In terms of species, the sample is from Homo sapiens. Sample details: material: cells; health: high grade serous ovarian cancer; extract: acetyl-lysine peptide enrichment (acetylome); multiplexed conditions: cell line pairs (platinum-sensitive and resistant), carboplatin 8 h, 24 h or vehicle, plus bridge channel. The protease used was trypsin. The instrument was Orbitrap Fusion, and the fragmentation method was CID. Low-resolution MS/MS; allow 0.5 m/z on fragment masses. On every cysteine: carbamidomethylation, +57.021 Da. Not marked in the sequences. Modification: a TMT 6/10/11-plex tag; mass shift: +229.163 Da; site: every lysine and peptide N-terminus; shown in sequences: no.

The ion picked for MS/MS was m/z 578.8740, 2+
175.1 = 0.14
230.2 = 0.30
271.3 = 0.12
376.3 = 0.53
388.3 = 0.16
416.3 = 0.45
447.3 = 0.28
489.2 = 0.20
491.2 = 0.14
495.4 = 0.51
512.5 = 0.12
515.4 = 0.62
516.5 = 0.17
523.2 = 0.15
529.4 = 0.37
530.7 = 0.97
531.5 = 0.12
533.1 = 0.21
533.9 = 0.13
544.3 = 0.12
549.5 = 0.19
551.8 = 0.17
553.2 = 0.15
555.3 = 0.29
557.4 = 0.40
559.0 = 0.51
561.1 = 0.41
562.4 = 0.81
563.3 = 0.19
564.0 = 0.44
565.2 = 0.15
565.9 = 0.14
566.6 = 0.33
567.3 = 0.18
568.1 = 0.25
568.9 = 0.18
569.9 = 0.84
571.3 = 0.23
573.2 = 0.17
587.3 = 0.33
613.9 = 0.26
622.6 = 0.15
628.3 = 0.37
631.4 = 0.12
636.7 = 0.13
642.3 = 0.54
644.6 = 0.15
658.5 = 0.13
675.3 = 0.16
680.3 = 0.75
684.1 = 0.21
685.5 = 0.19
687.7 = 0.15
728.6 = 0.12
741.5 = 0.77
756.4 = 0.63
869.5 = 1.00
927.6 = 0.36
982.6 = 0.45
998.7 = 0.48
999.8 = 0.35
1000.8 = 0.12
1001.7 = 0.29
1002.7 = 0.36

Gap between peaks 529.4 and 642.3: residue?
Taking the difference yields 112.9, in agreement with leucine or isoleucine (L/I), residue mass 113.1.

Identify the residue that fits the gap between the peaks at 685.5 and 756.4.
It works out to 70.9, which fits alanine (A) (residue mass 71.0).

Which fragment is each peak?
- 175.1: y1 +R
- 529.4: y5
- 642.3: y6 +L
- 741.5: y7 +V
- 416.3: b1 +W
- 515.4: b2 +V
- 628.3: b3 +L
- 685.5: b4 +G
- 756.4: b5 +A
- 869.5: b6 +L
- 982.6: b7 +L
- 388.3: a1
- 569.9: p-H2O++
- 516.5: b2 isotope

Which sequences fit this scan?
WVLGALLR, probability 0.99